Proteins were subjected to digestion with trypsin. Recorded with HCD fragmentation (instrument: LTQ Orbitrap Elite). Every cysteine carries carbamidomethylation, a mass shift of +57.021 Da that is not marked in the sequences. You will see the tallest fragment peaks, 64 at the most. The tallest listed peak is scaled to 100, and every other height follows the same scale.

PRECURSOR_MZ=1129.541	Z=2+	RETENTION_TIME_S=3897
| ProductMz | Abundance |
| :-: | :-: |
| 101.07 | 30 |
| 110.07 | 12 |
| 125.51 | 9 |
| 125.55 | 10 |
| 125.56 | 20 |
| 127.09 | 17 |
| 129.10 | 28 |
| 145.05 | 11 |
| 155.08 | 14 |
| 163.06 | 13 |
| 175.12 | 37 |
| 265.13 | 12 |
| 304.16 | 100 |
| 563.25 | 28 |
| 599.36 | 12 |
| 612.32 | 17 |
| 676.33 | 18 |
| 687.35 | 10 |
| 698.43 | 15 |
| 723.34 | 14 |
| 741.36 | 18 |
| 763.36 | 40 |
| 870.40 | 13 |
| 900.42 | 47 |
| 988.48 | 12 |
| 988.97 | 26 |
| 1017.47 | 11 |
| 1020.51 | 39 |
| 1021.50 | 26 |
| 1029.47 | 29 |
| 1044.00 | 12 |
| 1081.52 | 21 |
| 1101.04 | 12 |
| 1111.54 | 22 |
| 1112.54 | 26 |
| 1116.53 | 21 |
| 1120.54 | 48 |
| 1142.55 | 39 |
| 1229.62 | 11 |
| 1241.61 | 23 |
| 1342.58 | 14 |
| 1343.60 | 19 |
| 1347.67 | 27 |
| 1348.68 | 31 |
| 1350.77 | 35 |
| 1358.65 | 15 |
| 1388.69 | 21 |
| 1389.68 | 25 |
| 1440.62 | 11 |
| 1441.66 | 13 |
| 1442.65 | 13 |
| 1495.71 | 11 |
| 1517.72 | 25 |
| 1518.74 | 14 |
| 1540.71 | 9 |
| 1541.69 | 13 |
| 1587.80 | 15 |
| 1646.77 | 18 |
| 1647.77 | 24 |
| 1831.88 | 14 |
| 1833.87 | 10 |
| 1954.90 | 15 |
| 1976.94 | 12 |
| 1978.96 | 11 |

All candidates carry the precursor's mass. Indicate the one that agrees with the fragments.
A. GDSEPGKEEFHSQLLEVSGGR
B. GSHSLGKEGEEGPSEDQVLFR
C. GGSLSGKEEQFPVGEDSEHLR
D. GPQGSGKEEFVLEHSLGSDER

Candidate D: GPQGSGKEEFVLEHSLGSDER. Count of matched b and y ions: 4 for A, 4 for B, 5 for C and 25 for D.

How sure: secure
Assignments:
175.12: y1+
304.16: y2+
563.25: y5+
676.33: y6+
763.36: y7+
900.42: y8+
1029.47: y9+
1142.55: y10+
1241.61: y11+
1388.69: y12+
1517.72: y13+
1646.77: y14+
1831.88: y16+
988.48: y18++
1101.04: y20++
155.08: b2+
612.32: b7+
741.36: b8+
870.40: b9+
1017.47: b10+
1116.53: b11+
1229.62: b12+
1358.65: b13+
1495.71: b14+
1954.90: b19+
1044.00: y19-NH3++
265.13: b3-H2O+
723.34: b8-H2O+
127.09: a2+
1120.54: precursor-H2O++
101.07: imm Q
110.07: imm H
988.97: y18++ iso1
1389.68: y12+ iso1
1647.77: y14+ iso1